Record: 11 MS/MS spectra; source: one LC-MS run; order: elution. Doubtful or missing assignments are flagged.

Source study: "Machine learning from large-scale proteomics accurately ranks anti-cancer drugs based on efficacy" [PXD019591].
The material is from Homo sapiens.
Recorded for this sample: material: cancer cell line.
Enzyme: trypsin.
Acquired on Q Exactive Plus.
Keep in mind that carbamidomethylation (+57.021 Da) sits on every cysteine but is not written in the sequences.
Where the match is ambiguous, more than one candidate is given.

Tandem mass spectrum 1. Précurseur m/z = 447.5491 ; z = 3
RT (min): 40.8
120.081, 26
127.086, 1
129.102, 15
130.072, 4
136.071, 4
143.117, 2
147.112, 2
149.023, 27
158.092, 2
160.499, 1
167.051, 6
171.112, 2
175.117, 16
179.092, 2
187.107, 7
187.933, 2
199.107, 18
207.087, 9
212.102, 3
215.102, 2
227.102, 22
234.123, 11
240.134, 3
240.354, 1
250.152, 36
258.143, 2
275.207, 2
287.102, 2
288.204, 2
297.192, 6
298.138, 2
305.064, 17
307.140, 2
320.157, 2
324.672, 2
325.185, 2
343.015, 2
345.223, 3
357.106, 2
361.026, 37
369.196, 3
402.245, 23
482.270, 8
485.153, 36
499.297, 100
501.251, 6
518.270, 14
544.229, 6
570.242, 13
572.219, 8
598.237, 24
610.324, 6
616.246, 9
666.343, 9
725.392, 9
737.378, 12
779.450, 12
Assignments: 175.117 = y1, 288.204 = y2, 345.223 = y3, 402.245 = y4, 499.297 = y5, 250.152 = y5^2+, 725.392 = y7, 305.064 = b2, 616.246 = b5, 158.092 = y1-17, 482.270 = y5-17, 610.324 = y6-18, 207.087 = b2-98, 485.153 = b4-18, 518.270 = b5-98, 598.237 = b5-18, 143.117 = internal GL-28, 171.112 = internal GL, 199.107 = internal PT, 212.102 = internal PGG, 227.102 = internal PE, 325.185 = internal PGGL
Sequence: HS(ph)PTLPEPGGLR, 99%
Modified residues: phosphorylation on S2; Elemental formula: C55H90N17O20P; Intensity explained: 60%

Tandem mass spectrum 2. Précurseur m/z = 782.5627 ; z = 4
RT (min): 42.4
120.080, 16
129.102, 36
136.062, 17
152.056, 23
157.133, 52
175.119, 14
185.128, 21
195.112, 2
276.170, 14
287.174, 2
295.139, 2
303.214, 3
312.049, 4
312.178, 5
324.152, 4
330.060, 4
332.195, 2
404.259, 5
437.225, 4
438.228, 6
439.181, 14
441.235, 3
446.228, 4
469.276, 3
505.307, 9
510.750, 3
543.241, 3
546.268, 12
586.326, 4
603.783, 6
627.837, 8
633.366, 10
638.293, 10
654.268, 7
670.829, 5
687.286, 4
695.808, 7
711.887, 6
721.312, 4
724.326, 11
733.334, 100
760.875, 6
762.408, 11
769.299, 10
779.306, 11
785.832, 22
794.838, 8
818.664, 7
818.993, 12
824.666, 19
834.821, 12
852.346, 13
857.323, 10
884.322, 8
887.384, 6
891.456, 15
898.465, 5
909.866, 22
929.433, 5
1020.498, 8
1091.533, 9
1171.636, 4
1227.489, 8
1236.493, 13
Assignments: 175.119 = y1, 303.214 = y2, 404.259 = y3, 505.307 = y4, 633.366 = y5, 762.408 = y6, 891.456 = y7, 446.228 = y7^2+, 1020.498 = y8, 510.750 = y8^2+, 1091.533 = y9, 546.268 = y9^2+, 603.783 = y10^2+, 687.286 = y11^2+, 185.128 = b2, 332.195 = b3, 898.465 = b8, 437.225 = y7-18^2+, 638.293 = y11-98^2+, 695.808 = y12-98^2+, 779.306 = y13-98^2+, 157.133 = a2, 324.152 = internal PPE, 439.181 = internal PPED, 654.268 = internal PPEDSQ, 120.080 = imm F
Sequence: ALFKPPEDSQDDES(ph)DS(ph)DAEEEQTTKR, 90%; ALFKPPEDS(ph)QDDESDS(ph)DAEEEQTTKR, 10%
Modified residues: phosphorylation on S14 and phosphorylation on S16; Elemental formula: C121H189N33O60P2; Intensity explained: 38%

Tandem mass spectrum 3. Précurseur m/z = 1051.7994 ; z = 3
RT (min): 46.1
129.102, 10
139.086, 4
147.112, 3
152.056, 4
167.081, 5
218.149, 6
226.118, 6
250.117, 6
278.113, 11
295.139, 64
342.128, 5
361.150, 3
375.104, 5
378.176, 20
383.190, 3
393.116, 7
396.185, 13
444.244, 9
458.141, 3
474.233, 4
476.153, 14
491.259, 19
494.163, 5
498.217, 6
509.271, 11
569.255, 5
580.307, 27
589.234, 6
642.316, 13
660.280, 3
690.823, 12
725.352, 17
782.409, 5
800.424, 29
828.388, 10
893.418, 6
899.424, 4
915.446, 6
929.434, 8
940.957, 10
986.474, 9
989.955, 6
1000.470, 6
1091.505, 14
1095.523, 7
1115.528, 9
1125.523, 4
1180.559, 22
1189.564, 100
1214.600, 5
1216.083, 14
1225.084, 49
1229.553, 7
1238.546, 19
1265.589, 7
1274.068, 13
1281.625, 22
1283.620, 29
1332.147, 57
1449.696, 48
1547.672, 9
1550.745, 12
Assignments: 147.112 = y1, 218.149 = y2, 444.244 = y4, 800.424 = y7, 915.446 = y8, 1115.528 = y10, 1283.620 = y12, 642.316 = y12^2+, 1547.672 = y14, 989.955 = y18^2+, 1238.546 = y23^2+, 1274.068 = y24^2+, 393.116 = b3, 494.163 = b4, 129.102 = y1-18, 782.409 = y7-18, 1449.696 = y14-98, 725.352 = y14-98^2+, 1550.745 = y15-98, 940.957 = y18-98^2+, 1091.505 = y21-98^2+, 1189.564 = y23-98^2+, 1229.553 = y23-18^2+, 1225.084 = y24-98^2+, 1281.625 = y25-98^2+, 1332.147 = y26-98^2+, 167.081 = b2-98, 295.139 = b3-98, 375.104 = b3-18, 396.185 = b4-98, 476.153 = b4-18, 509.271 = b5-98, 589.234 = b5-18, 580.307 = b6-98, 660.280 = b6-18, 226.118 = internal PQ, 383.190 = internal PVGE, 498.217 = internal PVGED, 569.255 = internal PVGEDA
Sequence: S(ph)PQTLAPVGEDAMKTPS(ph)PAAEDAREPEAK, 99%
Modified residues: phosphorylation on S1 and phosphorylation on S17; Elemental formula: C126H207N35O53P2S; Intensity explained: 78%

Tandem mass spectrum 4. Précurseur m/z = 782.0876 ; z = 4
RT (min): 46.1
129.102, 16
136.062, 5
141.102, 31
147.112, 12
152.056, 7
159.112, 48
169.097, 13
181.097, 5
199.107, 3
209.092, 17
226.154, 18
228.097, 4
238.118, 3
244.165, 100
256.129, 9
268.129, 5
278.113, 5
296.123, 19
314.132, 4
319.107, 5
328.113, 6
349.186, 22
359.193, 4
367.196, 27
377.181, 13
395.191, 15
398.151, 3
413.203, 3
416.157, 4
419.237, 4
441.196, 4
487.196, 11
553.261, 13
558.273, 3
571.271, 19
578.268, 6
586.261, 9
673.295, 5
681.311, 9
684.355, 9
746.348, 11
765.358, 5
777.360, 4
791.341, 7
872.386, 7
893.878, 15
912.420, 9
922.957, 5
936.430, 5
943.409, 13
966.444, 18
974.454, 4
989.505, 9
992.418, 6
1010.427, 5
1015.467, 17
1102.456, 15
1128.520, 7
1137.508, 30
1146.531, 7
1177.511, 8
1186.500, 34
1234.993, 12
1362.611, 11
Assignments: 147.112 = y1, 244.165 = y2, 359.193 = y3, 571.271 = y5, 684.355 = y6, 989.505 = y9, 314.132 = b3, 413.203 = b4, 129.102 = y1-18, 226.154 = y2-18, 553.261 = y5-18, 209.092 = b2-18, 296.123 = b3-18, 395.191 = b4-18, 936.430 = b18-98^2+, 199.107 = a2, 238.118 = internal PAS-18, 256.129 = internal PAS, 319.107 = internal ASC, 328.113 = internal PDD, 416.157 = internal PASC, 419.237 = internal PAHL, 441.196 = internal LPDD, 487.196 = internal PASCA, 586.261 = internal PASCAV
Sequence: EPSVPASCAVSATYERS(ph)PS(ph)PAHLPDDPK, 45%; EPSVPASCAVSATY(ph)ERS(ph)PSPAHLPDDPK, 5%; EPSVPASCAVSATY(ph)ERSPS(ph)PAHLPDDPK, 5%; EPSVPASCAVSAT(ph)YERSPS(ph)PAHLPDDPK, 5%

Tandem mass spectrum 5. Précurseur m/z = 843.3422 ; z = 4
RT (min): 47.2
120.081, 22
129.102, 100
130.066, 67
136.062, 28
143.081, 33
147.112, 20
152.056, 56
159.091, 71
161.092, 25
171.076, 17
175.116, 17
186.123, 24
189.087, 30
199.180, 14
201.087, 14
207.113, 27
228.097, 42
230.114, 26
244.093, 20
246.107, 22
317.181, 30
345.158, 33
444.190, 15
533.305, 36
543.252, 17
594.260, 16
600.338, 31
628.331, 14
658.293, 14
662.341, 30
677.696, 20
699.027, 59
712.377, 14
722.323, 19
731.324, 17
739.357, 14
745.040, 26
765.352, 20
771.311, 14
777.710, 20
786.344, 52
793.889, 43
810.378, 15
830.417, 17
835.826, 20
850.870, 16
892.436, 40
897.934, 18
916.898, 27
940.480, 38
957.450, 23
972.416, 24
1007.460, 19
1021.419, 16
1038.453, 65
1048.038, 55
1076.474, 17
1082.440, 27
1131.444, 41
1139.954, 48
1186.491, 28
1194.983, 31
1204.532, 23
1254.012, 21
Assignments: 147.112 = y1, 533.305 = y5, 662.341 = y6, 892.436 = y8, 1007.460 = y9, 1131.444 = y19^2+, 189.087 = b2, 246.107 = b3, 765.352 = b7, 129.102 = y1-18, 1076.474 = y10-98, 1204.532 = y11-98, 731.324 = y13-98^2+, 771.311 = y13-18^2+, 835.826 = y14-17^2+, 916.898 = y16-98^2+, 1082.440 = y19-98^2+, 1139.954 = y20-98^2+, 171.076 = b2-18, 228.097 = b3-18, 161.092 = a2, 120.081 = imm F, 159.091 = imm W
Sequence: STGVSFWTQDSDENEQEQQS(ph)DTEEGSNKK, 99%
Modified residues: phosphorylation on S20; Elemental formula: C133H201N38O63P; Intensity explained: 39%

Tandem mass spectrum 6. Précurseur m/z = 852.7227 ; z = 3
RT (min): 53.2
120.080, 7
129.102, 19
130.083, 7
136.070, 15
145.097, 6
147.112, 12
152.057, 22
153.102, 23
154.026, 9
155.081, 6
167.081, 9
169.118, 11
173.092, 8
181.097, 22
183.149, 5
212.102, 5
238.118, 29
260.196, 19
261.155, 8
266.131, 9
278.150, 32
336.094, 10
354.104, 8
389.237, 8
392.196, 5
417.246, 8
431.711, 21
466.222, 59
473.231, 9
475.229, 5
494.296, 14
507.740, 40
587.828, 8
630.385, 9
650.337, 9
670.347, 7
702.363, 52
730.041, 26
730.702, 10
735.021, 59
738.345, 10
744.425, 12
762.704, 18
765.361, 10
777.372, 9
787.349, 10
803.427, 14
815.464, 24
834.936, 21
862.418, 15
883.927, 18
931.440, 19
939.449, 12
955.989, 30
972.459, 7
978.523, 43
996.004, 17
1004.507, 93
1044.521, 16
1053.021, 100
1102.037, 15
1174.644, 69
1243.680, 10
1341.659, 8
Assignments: 147.112 = y1, 260.196 = y2, 389.237 = y3, 630.385 = y5, 744.425 = y6, 815.464 = y7, 978.523 = y8, 1174.644 = y10, 587.828 = y10^2+, 1341.659 = y11, 777.372 = y13^2+, 883.927 = y15^2+, 1102.037 = y19^2+, 735.021 = y19^3+, 173.092 = b2, 354.104 = b3, 129.102 = y1-18, 1243.680 = y11-98, 834.936 = y15-98^2+, 939.449 = y16-17^2+, 955.989 = y17-98^2+, 1004.507 = y18-98^2+, 155.081 = b2-18, 336.094 = b3-18, 145.097 = a2, 650.337 = internal PPNQGR
Sequence: ATT(ph)PPNQGRPDS(ph)PVYANLQELK, 95%; AT(ph)TPPNQGRPDS(ph)PVYANLQELK, 5%
Modified residues: phosphorylation on T3 and phosphorylation on S12; Elemental formula: C104H168N30O41P2; Intensity explained: 44%

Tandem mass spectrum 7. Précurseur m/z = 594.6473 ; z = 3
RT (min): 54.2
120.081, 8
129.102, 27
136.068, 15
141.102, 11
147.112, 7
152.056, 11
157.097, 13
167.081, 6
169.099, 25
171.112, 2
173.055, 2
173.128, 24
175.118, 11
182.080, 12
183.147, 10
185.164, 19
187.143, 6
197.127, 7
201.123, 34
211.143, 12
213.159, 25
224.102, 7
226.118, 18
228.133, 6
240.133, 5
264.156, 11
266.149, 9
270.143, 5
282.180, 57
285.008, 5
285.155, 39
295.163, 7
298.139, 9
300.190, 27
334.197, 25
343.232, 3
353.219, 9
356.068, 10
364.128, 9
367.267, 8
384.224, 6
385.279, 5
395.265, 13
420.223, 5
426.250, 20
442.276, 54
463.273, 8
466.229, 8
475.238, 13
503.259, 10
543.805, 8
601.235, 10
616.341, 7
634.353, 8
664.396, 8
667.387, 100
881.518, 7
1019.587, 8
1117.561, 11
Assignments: 175.118 = y1, 442.276 = y4, 667.387 = y6, 334.197 = y6^2+, 881.518 = y8, 157.097 = b2, 285.155 = b3, 384.224 = b4, 129.102 = a2, 364.128 = internal PVS(ph)
Sequence: GVQVPVS(ph)PGTIPQPVAR, 90%
Modified residues: phosphorylation on S7; Elemental formula: C76H129N22O25P; Intensity explained: 34%

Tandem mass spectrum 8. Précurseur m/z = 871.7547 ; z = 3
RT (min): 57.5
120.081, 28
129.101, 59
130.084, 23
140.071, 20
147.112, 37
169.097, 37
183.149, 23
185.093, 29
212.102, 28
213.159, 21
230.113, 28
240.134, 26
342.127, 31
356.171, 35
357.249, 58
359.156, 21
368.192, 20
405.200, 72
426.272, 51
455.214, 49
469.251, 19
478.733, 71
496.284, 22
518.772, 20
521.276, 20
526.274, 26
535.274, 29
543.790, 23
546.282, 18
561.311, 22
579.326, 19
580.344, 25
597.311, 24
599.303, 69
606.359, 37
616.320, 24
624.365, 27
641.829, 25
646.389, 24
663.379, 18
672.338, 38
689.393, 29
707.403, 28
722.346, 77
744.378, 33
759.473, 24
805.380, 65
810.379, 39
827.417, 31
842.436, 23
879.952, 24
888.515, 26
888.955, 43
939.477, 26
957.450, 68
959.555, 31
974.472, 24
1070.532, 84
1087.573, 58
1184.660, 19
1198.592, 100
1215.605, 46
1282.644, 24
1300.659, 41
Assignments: 147.112 = y1, 357.249 = y3, 722.346 = y6, 230.113 = b2, 359.156 = b3, 974.472 = b8, 1215.605 = b10, 129.101 = y1-18, 130.084 = y1-17, 426.272 = y4-98, 624.365 = y6-98, 805.380 = y7-98, 1300.659 = y12-98, 212.102 = b2-18, 342.127 = b3-17, 455.214 = b4-17, 672.338 = b6-18, 810.379 = b7-17, 405.200 = b7-18^2+, 957.450 = b8-17, 478.733 = b8-18^2+, 1070.532 = b9-17, 535.274 = b9-18^2+, 1198.592 = b10-17, 599.303 = b10-18^2+, 169.097 = internal PA, 240.134 = internal PAA, 356.171 = internal FAH, 368.192 = internal QPAA, 496.284 = internal PAAQK, 526.274 = internal HFIQ, 120.081 = imm F
Sequence: QTELFAHFIQPAAQKT(ph)PTS(ph)PLK, 98%
Modified residues: phosphorylation on T16 and phosphorylation on S19; Elemental formula: C113H179N29O38P2; Intensity explained: 63%

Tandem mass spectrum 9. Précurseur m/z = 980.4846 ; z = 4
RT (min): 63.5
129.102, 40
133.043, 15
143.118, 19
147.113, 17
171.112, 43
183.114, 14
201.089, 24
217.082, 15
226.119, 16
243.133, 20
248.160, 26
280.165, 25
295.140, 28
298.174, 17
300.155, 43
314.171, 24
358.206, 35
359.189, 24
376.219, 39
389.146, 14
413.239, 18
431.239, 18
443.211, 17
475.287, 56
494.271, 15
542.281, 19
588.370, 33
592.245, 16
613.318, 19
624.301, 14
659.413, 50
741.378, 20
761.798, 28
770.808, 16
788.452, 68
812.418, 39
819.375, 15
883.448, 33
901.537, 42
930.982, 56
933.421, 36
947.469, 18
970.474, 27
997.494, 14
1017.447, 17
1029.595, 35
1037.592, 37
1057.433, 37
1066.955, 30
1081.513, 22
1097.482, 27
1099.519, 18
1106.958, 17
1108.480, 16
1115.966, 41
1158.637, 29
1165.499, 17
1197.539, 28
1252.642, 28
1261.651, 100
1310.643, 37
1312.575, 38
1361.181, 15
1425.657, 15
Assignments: 147.113 = y1, 248.160 = y2, 376.219 = y3, 475.287 = y4, 588.370 = y5, 659.413 = y6, 788.452 = y7, 901.537 = y8, 1029.595 = y9, 1158.637 = y10, 1310.643 = y24^2+, 1361.181 = y25^2+, 171.112 = b2, 300.155 = b3, 413.239 = b4, 542.281 = b5, 613.318 = b6, 741.378 = b7, 812.418 = b8, 883.448 = b9, 970.474 = b10, 1099.519 = b11, 129.102 = y1-18, 358.206 = y3-18, 359.189 = y3-17, 1261.651 = y24-98^2+, 1081.513 = b11-18, 143.118 = a2, 217.082 = internal SE, 243.133 = internal EL, 280.165 = internal VTP-18, 298.174 = internal VTP, 314.171 = internal AEL, 443.211 = internal AELE
Sequence: VAELEAQAASEVTPTGEKEGLGQGQS(ph)LEQLEALVQTK, 75%; VAELEAQAASEVTPT(ph)GEKEGLGQGQSLEQLEALVQTK, 20%

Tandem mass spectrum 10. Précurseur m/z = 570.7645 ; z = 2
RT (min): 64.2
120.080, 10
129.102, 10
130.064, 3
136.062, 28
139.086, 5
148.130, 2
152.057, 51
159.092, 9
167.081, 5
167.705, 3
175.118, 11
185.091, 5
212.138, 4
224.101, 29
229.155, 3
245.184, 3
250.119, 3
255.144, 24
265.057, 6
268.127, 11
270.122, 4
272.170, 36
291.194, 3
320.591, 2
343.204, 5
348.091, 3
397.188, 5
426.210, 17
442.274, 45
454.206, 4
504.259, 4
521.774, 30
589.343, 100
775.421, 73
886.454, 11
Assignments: 175.118 = y1, 272.170 = y2, 442.274 = y4, 589.343 = y5, 775.421 = y6, 265.057 = b2, 255.144 = y2-17, 167.081 = b2-98, 268.127 = b3-98, 348.091 = b3-18, 454.206 = b4-98, 521.774 = parent-98^2+, 504.259 = internal WFGI, 120.080 = imm F, 159.092 = imm W
Sequence: S(ph)PTWFGIPR, 98%
Modified residues: phosphorylation on S1; Elemental formula: C51H74N13O15P; Intensity explained: 65%

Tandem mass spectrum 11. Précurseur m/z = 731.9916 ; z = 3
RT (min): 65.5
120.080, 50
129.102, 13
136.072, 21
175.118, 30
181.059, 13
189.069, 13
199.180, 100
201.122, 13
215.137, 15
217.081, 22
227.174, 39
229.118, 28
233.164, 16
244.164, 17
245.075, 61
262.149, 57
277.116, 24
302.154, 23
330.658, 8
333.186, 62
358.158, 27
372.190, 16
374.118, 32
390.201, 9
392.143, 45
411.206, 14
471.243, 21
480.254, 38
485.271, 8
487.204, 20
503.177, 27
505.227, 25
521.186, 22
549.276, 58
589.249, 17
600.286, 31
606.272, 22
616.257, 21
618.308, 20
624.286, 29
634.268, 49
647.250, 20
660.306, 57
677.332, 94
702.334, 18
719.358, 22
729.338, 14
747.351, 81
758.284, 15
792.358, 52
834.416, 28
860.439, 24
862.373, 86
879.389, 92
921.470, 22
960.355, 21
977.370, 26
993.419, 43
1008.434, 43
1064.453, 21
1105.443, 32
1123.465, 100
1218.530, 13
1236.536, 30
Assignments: 175.118 = y1, 262.149 = y2, 333.186 = y3, 480.254 = y4, 647.250 = y5, 977.370 = y8, 227.174 = b2, 471.243 = b4, 600.286 = b5, 747.351 = b6, 860.439 = b7, 549.276 = y5-98, 677.332 = y6-98, 758.284 = y6-17, 792.358 = y7-98, 879.389 = y8-98, 1008.434 = y9-98, 1123.465 = y10-98, 1236.536 = y11-98, 729.338 = b6-18, 199.180 = a2, 719.358 = a6, 201.122 = internal ID-28, 217.081 = internal ES, 229.118 = internal ID, 245.075 = internal ED, 277.116 = internal EF, 358.158 = internal IED, 372.190 = internal EFI-18, 374.118 = internal EDE, 390.201 = internal EFI, 392.143 = internal DEF, 487.204 = internal IEDE, 505.227 = internal DEFI, 521.186 = internal EDEF, 120.080 = imm F
Sequence: LIEDEFIIDESDQS(ph)FASR, 99%
Modified residues: phosphorylation on S14; Elemental formula: C92H141N22O38P; Intensity explained: 68%